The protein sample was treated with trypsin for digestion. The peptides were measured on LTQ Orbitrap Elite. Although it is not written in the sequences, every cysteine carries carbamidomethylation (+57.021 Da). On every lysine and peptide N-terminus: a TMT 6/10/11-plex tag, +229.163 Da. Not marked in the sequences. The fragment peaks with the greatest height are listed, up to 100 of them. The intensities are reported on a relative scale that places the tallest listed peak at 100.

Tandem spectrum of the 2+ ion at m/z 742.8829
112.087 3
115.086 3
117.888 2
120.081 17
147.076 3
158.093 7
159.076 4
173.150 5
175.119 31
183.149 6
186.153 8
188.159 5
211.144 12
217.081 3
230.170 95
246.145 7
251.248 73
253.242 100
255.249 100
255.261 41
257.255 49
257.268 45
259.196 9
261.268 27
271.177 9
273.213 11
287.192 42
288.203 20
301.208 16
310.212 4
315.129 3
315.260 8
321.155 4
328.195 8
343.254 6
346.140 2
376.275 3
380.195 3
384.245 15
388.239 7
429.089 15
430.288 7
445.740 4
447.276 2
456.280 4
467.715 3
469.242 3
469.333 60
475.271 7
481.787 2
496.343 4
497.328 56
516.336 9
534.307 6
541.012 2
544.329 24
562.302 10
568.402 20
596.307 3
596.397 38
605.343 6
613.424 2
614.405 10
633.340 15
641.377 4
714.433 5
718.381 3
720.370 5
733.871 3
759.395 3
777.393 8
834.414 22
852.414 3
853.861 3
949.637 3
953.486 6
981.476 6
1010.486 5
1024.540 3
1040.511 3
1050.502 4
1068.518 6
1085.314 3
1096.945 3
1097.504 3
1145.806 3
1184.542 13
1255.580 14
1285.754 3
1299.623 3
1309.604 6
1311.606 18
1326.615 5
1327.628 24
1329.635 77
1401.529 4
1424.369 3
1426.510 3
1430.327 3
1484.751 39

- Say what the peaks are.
  175.119 = y1 +R, 288.203 = y2 +L, 852.414 = y8, 1010.486 = y10 +SA, 1097.504 = y11 +S, 1184.542 = y12 +S, 301.208 = b1 +A, 388.239 = b2 +S, 475.271 = b3 +S, 562.302 = b4 +S, 633.340 = b5 +A, 720.370 = b6 +S, 777.393 = b7 +G, 834.414 = b8 +G, 981.476 = b9 +F, 1068.518 = b10 +S, 158.093 = y1-NH3, 271.177 = y2-NH3, 1050.502 = b10-H2O, 273.213 = a1, 447.276 = a3, 534.307 = a4, 605.343 = a5, 953.486 = a9, 733.871 = p-H2O^2, 1484.751 = p, 112.087 = imm(R-NH3), 120.081 = imm(F), 230.170 = whole tag

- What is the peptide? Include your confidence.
  ASSSASGGFSELR, probability 0.99